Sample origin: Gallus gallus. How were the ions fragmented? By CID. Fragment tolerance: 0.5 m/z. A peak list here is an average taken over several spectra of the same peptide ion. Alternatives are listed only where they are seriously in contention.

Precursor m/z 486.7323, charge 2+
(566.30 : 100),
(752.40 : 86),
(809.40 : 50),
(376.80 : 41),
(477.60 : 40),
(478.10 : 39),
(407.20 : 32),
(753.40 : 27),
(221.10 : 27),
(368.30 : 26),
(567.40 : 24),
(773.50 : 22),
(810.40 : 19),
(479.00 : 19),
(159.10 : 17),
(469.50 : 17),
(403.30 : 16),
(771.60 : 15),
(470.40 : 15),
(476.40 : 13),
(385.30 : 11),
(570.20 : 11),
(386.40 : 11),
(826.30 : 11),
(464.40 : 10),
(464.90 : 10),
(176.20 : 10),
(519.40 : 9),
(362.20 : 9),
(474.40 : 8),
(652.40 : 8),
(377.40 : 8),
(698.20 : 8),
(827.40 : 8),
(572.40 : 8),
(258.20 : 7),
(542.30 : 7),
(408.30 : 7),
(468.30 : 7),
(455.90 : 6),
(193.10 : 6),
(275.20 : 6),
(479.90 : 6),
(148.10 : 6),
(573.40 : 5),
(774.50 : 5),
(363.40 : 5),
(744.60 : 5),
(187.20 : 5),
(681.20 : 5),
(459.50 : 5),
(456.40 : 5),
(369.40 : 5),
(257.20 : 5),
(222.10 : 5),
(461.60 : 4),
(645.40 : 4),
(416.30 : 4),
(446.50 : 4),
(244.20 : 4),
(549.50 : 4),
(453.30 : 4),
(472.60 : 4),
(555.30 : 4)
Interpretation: YGWYQQK
Confidence in the match: very high
Mods: none; Molecular formula: C47H61N11O12; Matched intensity: 60%; Source protein: Ig lambda chain V-1 region (P04210); Position in protein: 48-54; Species: Gallus gallus; Order taken from the database: none
Fragment matches:
- 275.20: y2+
- 403.30: y3+
- 566.30: y4+
- 752.40: y5+
- 376.80: y5++
- 809.40: y6+
- 221.10: b2+
- 407.20: b3+
- 570.20: b4+
- 698.20: b5+
- 826.30: b6+
- 257.20: y2-H2O+
- 258.20: y2-NH3+
- 385.30: y3-H2O+
- 681.20: b5-NH3+
- 193.10: a2+
- 477.60: precursor-H2O++
- 159.10: immonium W
- 408.30: b3+ iso1
- 567.40: y4+ iso1
- 753.40: y5+ iso1
- 810.40: y6+ iso1